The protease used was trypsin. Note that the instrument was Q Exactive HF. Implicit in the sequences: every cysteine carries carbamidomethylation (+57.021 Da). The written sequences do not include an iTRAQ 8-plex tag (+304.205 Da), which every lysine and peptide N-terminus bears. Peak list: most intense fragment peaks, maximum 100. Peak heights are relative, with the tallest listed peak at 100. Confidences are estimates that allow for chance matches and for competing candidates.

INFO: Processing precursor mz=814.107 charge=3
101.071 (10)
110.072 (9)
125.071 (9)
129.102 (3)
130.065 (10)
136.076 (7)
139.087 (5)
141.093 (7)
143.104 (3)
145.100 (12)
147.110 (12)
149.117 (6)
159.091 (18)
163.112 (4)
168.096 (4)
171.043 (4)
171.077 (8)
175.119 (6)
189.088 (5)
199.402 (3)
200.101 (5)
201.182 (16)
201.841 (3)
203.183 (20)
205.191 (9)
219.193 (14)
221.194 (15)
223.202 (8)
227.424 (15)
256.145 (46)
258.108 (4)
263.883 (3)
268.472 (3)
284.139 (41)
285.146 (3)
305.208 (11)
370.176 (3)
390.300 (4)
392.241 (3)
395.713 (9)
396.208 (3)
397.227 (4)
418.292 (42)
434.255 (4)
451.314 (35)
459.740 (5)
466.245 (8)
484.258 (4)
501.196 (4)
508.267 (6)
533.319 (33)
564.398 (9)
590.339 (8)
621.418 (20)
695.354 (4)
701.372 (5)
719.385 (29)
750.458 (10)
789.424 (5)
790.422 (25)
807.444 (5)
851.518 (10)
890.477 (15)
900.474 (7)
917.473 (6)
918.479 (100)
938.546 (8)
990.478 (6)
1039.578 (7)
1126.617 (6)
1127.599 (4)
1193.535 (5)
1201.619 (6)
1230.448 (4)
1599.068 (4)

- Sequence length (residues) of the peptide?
  Number of residues: 17.

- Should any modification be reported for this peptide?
  Yes. Mods: deamidation on N2.

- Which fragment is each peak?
  918.479 b6, 418.292 b1, 284.139 int(PW), 451.314 y1, 533.319 b2, 719.385 b4, 790.422 b5, 621.418 y3, 159.091 immonium W, 890.477 a6, 305.208 whole tag, 101.071 immonium Q, 851.518 y5, 750.458 y4, 564.398 y2, 938.546 y6, 590.339 b3, 900.474 b6-H2O, 1039.578 y7, 917.473 y14-NH3^2, 1126.617 y8, 1201.619 b8, 701.372 b4-H2O, 200.101 int(AQ), 258.108 int(GEA), 390.300 a1

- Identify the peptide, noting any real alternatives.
  * IN[Deamidated]GEAQPWLSTSTEGLK, 0.99

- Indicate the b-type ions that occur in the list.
  b1, b2, b3, b4, b5, b6 and b8.